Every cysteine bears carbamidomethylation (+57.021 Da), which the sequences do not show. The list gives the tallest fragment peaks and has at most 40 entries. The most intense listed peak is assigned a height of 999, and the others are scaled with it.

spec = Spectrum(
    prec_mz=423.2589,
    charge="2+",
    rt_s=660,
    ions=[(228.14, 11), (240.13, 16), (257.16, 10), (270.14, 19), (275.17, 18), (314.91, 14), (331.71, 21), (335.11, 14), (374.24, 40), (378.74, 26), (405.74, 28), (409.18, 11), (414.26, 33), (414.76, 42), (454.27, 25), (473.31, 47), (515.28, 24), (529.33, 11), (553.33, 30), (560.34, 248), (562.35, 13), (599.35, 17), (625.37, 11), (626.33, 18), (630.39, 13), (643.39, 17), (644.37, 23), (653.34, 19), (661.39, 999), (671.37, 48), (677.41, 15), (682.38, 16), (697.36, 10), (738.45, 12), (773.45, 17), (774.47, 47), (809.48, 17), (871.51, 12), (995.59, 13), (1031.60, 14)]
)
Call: ALTSVVQK
How sure: 0.99
Close rivals: n/a
Modified residues: none
Molecular formula: C37H68N10O12
Monoisotopic mass: 844.5018 Da
Precursor mass error: +1.7 ppm
Intensity explained: 77%
Order not fixed by the main ion series: Q7-K8
Identified fragments: 275.17 (y2+), 374.24 (y3+), 378.74 (y7-H2O++), 414.26 (prec-H2O++), 454.27 (b5-H2O+), 473.31 (y4+), 553.33 (b6-H2O+), 560.34 (y5+), 643.39 (y6-H2O+), 644.37 (y6-NH3+), 661.39 (y6+), 682.38 (b7-NH3+), 774.47 (y7+)

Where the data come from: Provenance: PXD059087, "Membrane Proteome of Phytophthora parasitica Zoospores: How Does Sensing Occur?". The sample was sourced from Phytophthora nicotianae. The sample: material: zoospore flagella membrane fraction; time: zoospore stage; medium: V8 liquid medium, then 2% water agar for 7 days, zoospores released in water; extract: membrane-enriched (Mem-PER), SDS-PAGE gel band in-gel tryptic digest. The protein sample was treated with trypsin for digestion. Tandem mass spectra were obtained on timsTOF Pro.